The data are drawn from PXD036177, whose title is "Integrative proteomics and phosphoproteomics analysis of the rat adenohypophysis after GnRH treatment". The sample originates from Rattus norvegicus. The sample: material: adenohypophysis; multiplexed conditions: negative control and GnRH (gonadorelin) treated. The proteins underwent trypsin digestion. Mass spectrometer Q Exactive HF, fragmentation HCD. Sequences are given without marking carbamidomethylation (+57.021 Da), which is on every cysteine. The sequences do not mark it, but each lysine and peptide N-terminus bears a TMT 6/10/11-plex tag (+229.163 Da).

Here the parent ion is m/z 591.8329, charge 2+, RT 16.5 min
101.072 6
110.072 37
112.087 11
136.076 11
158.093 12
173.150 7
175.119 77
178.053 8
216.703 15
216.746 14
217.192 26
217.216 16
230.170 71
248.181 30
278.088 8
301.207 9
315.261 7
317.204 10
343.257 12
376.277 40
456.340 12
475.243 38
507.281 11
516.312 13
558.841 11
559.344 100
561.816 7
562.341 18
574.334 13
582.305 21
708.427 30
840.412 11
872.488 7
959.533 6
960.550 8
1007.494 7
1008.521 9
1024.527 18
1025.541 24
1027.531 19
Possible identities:
#1 LLHDYHR | 90%
Modifications: only the fixed ones; Molecular formula: C51[13C]4H84N15[15N]O13; Calculated monoisotopic mass: 1181.6508 Da; Precursor mass error: +0.4 ppm; Neutral mass: 1181.651 Da; Residues the ladder does not order: H3-D4, Y5-H6
Peak assignments: y1 175.119, cleaved tag 230.170, y3 475.243, imm(H) 110.072, b4 708.427, b1 343.257, b2 456.340, y1-NH3 158.093, imm(R-NH3) 112.087, imm(Y) 136.076, y6 840.412, a1 315.261